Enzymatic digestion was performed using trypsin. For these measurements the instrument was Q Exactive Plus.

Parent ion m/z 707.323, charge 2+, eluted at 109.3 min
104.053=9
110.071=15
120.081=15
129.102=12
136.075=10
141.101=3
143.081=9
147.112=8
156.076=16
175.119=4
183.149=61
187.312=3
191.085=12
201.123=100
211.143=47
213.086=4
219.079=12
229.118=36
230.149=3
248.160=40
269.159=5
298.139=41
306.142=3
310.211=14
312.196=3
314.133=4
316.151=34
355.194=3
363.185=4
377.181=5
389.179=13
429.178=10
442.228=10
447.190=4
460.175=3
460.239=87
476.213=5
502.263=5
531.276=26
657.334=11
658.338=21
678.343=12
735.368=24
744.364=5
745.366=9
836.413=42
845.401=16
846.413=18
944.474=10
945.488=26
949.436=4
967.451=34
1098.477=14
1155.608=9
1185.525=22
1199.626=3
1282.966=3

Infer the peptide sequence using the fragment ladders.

Precursor (2+) at m/z 707.323: neutral mass 1412.631 Da.

From a start of water plus a proton (19.018), the y ions read from the C-terminal end:
y1 147.112: +128.094 = K
y2 248.160: +101.048 = T
y3 363.185: +115.025 = D
y4 460.239: +97.054 = P
y5 531.276: +71.037 = A
y6 678.343: +147.067 = F
y7 735.368: +57.025 = G
y8 836.413: +101.045 = T
y9 967.451: +131.038 = M
y11 1185.525: +218.074 = possibly A + M(+15.99), or M + S (order not shown)
Delta mass, final y ion to intact peptide (MH+): 228.11 = possibly D + L/I, or E + V (order not shown)

Start at 1.007 (a proton) and follow the b series from the N-terminus:
b2 229.118: +228.111 = possibly D + L/I, or E + V, or M + P (order not shown)
b3 316.151: +87.033 = S
b4 447.190: +131.039 = M

These steps get as far as {228.111}SMMTGFAPDTK, leaving the gaps open.

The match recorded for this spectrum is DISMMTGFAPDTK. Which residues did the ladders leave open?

DI weighs 228.111, for the gap of 228.111.
Total: 1412.632 Da calculated, 1412.631 Da from the precursor.

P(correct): 99%
What each peak is:
| m/z | ion |
|---|---|
| 104.053 | immonium M |
| 120.081 | immonium F |
| 129.102 | y1-H2O |
| 147.112 | y1 |
| 191.085 | internal-SM-CO |
| 201.123 | a2 |
| 213.086 | internal-PD |
| 219.079 | internal-SM |
| 229.118 | b2 |
| 230.149 | y2-H2O |
| 248.160 | y2 |
| 298.139 | b3-H2O |
| 306.142 | internal-TGF |
| 314.133 | internal-PDT |
| 316.151 | b3 |
| 363.185 | y3 |
| 377.181 | internal-TGFA |
| 429.178 | b4-H2O |
| 442.228 | y4-H2O |
| 447.190 | b4 |
| 460.239 | y4 |
| 531.276 | y5 |
| 678.343 | y6 |
| 735.368 | y7 |
| 836.413 | y8 |
| 949.436 | y9-H2O |
| 967.451 | y9 |
| 1185.525 | y11 |